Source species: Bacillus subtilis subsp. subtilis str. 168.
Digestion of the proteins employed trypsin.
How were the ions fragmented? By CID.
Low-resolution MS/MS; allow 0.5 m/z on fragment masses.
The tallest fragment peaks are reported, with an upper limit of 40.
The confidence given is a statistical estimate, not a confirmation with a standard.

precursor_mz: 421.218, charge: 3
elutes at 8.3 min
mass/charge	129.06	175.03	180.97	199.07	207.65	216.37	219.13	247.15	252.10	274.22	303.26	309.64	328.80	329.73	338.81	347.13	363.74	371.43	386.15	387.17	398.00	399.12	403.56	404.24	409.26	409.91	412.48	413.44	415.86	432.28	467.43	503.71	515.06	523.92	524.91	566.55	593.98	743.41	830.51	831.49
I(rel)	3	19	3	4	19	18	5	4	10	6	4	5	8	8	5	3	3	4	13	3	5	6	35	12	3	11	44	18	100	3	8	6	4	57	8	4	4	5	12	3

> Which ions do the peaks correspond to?
m/z 175.03: y1
m/z 303.26: y2
m/z 432.28: y3
m/z 274.22: y4^2
m/z 338.81: y5^2
m/z 403.56: y6^2
m/z 467.43: y7^2
m/z 523.92: y8^2
m/z 830.51: b7
m/z 415.86: b7^2
m/z 199.07: b2-NH3
m/z 216.37: b2 or y3^2
m/z 831.49: b7 M+1

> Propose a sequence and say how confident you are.
SQLKEEDEKR (near certain)

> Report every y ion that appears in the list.
y1, y2, y3, y4, y5, y6, y7 and y8.

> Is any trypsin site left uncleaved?
The count is 2, after K4 and K9.

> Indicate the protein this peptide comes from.
Uncharacterized protein YqkE (yqkE, P54568), residues 29 to 38.